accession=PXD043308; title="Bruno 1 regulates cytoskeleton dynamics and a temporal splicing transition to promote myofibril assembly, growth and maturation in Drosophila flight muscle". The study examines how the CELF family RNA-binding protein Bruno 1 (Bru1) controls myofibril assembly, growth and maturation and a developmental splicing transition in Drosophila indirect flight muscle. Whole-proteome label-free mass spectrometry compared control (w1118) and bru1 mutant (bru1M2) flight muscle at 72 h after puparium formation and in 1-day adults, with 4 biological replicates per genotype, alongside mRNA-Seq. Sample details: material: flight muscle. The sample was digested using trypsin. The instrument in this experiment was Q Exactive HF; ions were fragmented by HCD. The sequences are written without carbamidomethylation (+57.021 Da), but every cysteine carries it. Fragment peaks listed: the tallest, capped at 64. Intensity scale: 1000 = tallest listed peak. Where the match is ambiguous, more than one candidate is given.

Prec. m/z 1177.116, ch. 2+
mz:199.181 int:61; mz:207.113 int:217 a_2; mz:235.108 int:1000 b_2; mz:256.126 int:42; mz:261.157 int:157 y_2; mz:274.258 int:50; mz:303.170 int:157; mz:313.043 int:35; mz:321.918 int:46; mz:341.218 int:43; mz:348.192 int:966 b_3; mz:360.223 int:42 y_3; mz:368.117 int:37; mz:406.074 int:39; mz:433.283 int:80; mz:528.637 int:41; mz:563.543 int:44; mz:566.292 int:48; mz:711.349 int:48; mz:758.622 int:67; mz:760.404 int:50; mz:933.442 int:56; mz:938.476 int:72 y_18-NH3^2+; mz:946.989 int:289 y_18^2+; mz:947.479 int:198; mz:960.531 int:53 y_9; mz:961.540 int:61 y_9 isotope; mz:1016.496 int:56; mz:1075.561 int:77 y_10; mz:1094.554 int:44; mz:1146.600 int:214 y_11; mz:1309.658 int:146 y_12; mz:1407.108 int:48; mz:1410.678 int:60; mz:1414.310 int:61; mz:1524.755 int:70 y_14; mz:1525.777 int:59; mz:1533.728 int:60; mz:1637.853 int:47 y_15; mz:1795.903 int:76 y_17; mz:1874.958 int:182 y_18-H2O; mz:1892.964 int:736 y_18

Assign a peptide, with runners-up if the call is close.
YALIPGTLNTYADSLTADLVNK
Probability: 0.99
Other possibilities: n/a

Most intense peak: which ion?
m/z: 235.108 | Ion: b_2 | Description: the first 2 residues (YA), charge 1+